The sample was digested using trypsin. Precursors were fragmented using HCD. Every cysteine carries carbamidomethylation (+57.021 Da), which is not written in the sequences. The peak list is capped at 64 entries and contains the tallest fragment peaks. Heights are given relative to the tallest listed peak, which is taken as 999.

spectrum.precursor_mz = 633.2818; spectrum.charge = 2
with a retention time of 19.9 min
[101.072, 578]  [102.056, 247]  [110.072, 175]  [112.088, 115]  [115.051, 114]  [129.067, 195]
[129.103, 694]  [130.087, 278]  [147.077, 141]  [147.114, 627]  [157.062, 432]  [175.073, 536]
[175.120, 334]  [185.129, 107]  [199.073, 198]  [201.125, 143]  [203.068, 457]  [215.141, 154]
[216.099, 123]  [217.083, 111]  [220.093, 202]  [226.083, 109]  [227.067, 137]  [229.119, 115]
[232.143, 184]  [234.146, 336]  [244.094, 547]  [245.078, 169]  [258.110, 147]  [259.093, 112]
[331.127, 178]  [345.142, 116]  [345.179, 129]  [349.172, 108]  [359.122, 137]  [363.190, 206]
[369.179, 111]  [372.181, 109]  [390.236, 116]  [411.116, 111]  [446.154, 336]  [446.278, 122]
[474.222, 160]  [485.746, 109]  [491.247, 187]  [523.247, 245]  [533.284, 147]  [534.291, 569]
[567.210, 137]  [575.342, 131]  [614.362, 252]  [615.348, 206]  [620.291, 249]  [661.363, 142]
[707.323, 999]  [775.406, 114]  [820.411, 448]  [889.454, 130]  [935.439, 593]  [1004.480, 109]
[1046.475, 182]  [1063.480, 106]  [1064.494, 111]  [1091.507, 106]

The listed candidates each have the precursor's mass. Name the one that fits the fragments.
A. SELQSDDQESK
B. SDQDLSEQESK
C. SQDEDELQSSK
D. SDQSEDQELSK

Option B. In terms of matched b and y ions, the counts are 5 for A, 11 for B, 5 for C and 6 for D.

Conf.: very high
Peak identities:
101.072  Q immonium
102.056  E immonium
129.103  y1-H2O
130.087  y1-NH3
147.114  y1
175.073  a2
199.073  internal SE-H2O
201.125  internal LS
203.068  b2
216.099  internal DQ-CO
217.083  internal SE
229.119  internal DL
234.146  y2
244.094  internal DQ
258.110  internal EQ
331.127  b3
345.142  internal SEQ
345.179  y3-H2O
359.122  internal DQD
363.190  y3
446.154  b4
474.222  y4-NH3
491.247  y4
523.247  y9-H2O++
620.291  y5
707.323  y6
820.411  y7
935.439  y8
1046.475  y9-NH3